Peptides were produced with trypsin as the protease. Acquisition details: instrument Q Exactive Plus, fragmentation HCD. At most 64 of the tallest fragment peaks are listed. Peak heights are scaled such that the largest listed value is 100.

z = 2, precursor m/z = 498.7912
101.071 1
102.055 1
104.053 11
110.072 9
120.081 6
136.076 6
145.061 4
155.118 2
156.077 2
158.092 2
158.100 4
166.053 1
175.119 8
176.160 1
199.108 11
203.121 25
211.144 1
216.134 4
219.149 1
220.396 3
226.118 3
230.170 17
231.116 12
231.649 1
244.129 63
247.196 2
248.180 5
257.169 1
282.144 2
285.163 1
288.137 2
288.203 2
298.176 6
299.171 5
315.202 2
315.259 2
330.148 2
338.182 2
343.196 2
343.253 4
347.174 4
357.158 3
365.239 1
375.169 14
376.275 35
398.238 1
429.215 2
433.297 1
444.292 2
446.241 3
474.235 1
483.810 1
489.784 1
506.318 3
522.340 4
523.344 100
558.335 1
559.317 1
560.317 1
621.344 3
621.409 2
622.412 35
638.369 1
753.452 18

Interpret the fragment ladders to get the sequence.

Taking the precursor at m/z 498.7912 with its charge of 2+, we get a neutral mass of 995.568 Da.

In the y series, reading runs from the C-terminus and begins at water plus a proton (19.018):
y1 376.275: +357.257 = K(+229.16)
y2 523.344: +147.069 = F
y3 622.412: +99.068 = V
y4 753.452: +131.040 = M
Remaining mass between the last y ion and MH+: 243.12 = possibly R + S (order not shown)

b ladder as read from the N-terminus, with a proton (1.007) as the base:
b2 145.061: +144.054 = possibly G + S (order not shown)
b3 244.129: +99.068 = V
b4 375.169: +131.040 = M
b5 474.235: +99.066 = V
End of the b ladder to MH+ - H2O: 504.33 = possibly F + K(+229.16) (order not shown)

Putting the steps together: {144.054}VMVFK[TMT6plex]. This is not a full sequence.

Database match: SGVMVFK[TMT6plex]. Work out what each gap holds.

- SG: calculated 144.053, observed 144.054
The peptide's calculated mass is 995.568 Da.

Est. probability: 0.95
Peak labels: {"immonium M": 104.053, "immonium F": 120.081, "b2": 145.061, "VM-CO internal": 203.121, "a3": 216.134, "b3-H2O": 226.118, "cleaved tag": 230.170, "VM internal": 231.116, "b3": 244.129, "GVM internal": 288.137, "a4": 347.174, "b4-H2O": 357.158, "b4": 375.169, "y1": 376.275, "a5": 446.241, "b5": 474.235, "precursor-H2O++": 489.784, "y2-NH3": 506.318, "y2": 523.344, "y3": 622.412, "y4": 753.452}